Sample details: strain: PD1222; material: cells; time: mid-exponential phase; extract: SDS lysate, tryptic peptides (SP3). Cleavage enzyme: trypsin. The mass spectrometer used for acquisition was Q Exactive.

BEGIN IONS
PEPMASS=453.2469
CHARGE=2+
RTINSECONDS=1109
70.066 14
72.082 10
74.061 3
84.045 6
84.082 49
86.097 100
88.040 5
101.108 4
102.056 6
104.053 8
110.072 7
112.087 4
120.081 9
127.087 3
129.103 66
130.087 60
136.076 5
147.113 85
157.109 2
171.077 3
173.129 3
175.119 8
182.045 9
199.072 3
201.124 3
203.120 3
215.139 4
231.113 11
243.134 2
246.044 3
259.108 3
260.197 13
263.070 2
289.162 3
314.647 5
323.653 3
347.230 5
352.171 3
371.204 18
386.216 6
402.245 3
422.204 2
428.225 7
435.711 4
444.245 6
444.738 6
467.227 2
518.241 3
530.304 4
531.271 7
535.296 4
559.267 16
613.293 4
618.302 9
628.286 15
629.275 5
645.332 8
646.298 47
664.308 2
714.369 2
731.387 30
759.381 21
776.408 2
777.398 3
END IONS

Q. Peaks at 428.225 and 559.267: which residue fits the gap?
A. The gap comes to 131.042. The residue that fits is methionine (M), residue mass 131.040.

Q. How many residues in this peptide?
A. Peptide length = 8 residues.

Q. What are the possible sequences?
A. RVDGMSLK, confident, 99%

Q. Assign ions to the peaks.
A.
ion	m/z
Imm-V	72.082
Imm-K-NH3	84.082
Imm-L/I	86.097
Imm-D	88.040
Imm-K	101.108
Imm-M	104.053
Imm-R-NH3	112.087
y(1)-H2O	129.103
y(1)-NH3	130.087
y(1)	147.113
int. SL-CO	173.129
int. SL	201.124
y(2)	260.197
b(6)-H2O++	314.647
b(6)++	323.653
y(3)	347.230
b(3)	371.204
b(4)	428.225
parent-H2O++	444.245
parent-NH3++	444.738
a(5)	531.271
y(5)	535.296
b(5)	559.267
a(6)	618.302
b(6)-H2O	628.286
b(6)-NH3	629.275
b(6)	646.298
a(7)	731.387
b(7)	759.381

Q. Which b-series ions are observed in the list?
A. b3, b4, b5, b6 and b7.

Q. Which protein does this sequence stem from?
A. Phosphoglycerate kinase (pgk, A1B3B8), residues 68 to 75.